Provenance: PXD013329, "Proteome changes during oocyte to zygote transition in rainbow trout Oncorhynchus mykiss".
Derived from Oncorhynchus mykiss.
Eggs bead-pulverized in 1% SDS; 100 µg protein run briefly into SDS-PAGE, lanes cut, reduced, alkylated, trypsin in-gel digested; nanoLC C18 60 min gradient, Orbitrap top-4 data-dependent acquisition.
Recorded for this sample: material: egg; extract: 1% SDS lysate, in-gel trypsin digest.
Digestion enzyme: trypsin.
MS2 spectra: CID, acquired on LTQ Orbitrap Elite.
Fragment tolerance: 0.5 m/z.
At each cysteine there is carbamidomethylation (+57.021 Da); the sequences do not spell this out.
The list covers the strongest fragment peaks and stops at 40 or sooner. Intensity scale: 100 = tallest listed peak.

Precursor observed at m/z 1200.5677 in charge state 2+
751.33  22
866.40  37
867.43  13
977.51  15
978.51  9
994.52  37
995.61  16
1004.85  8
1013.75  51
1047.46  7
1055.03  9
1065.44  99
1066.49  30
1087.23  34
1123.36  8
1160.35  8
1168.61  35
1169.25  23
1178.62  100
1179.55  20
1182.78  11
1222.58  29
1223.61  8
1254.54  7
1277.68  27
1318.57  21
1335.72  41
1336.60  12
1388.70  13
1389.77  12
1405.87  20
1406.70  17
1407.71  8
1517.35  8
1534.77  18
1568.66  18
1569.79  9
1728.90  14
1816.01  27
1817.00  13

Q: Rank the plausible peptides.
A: INM[+15.9949]PLSCYQVLAQDCTTELK
Estimated probability: 0.99
Other possibilities: none found

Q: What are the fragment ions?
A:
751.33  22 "y6"
866.40  37 "y7"
867.43  13 "y7 isotope"
977.51  15 "b8-H2O or y8-NH3"
978.51  9 "?"
994.52  37 "y8"
995.61  16 "?"
1004.85  8 "?"
1013.75  51 "y17^2"
1047.46  7 "y9-H2O"
1055.03  9 "?"
1065.44  99 "y9"
1066.49  30 "y9 isotope"
1087.23  34 "y18^2"
1123.36  8 "?"
1160.35  8 "?"
1168.61  35 "?"
1169.25  23 "?"
1178.62  100 "y10"
1179.55  20 "y10 isotope"
1182.78  11 "?"
1222.58  29 "b10"
1223.61  8 "b10 isotope"
1254.54  7 "?"
1277.68  27 "y11"
1318.57  21 "b11-NH3"
1335.72  41 "b11"
1336.60  12 "b11 isotope"
1388.70  13 "b12-H2O or y12-NH3"
1389.77  12 "?"
1405.87  20 "y12"
1406.70  17 "?"
1407.71  8 "?"
1517.35  8 "?"
1534.77  18 "b13"
1568.66  18 "y13"
1569.79  9 "y13 isotope"
1728.90  14 "y14"
1816.01  27 "y15"
1817.00  13 "y15 isotope"

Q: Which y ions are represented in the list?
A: y6, y7, y8, y9, y10, y11, y12, y13, y14, y15, y17 and y18.

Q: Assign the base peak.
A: At m/z 1178.62: y10, corresponding to the last 10 residues (LAQDCTTELK), charge 1+.

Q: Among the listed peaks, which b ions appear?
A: b10, b11 and b13.